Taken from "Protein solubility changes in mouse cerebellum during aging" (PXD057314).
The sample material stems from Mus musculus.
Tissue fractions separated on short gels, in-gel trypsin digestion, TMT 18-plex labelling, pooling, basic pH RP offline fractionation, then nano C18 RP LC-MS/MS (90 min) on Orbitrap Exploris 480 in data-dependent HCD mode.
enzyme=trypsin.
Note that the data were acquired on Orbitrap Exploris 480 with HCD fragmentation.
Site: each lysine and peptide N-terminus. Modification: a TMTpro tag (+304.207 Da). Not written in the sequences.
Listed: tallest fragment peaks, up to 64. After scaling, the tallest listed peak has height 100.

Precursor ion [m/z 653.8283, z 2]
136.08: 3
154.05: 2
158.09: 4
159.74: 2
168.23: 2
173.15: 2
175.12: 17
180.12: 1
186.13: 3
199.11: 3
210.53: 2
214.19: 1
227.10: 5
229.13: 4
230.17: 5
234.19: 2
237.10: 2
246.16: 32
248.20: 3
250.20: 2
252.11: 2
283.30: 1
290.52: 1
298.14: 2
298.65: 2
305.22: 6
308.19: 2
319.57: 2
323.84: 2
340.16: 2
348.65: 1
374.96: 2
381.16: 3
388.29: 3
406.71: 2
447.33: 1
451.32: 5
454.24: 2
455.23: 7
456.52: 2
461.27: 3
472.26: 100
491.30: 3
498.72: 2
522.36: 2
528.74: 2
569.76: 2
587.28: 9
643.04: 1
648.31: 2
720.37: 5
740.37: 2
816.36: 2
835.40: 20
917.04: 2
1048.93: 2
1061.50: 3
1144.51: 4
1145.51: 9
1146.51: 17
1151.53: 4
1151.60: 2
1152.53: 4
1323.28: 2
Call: WNDDPEAR
P(correct): 0.99
Also possible: nothing close
Molecular formula: C50[13C]7H84N14[15N]2O19
Calculated monoisotopic mass: 1305.6274 Da
Error: +11.2 ppm
Cleavages seen: 5 of 7
Protein match: ETS translocation variant 3 (Etv3, Q8R4Z4)
Protein's organism: Mus musculus
Precursor neutral mass: 1305.642 Da
Residues whose order the peaks leave open: N2-D3, P5-E6
Assignments:
| m/z | ion |
|---|---|
| 158.09 | y1-17 |
| 175.12 | y1 |
| 199.11 | internal-PE-28 |
| 227.10 | internal-PE |
| 229.13 | y2-17 |
| 246.16 | y2 |
| 298.14 | internal-PEA |
| 305.22 | cleaved tag |
| 454.24 | y4-18 |
| 455.23 | y4-17 |
| 472.26 | y4 |
| 491.30 | b1 |
| 587.28 | y5 |
| 720.37 | b3 |
| 816.36 | y7 |
| 835.40 | b4 |
| 1061.50 | b6 |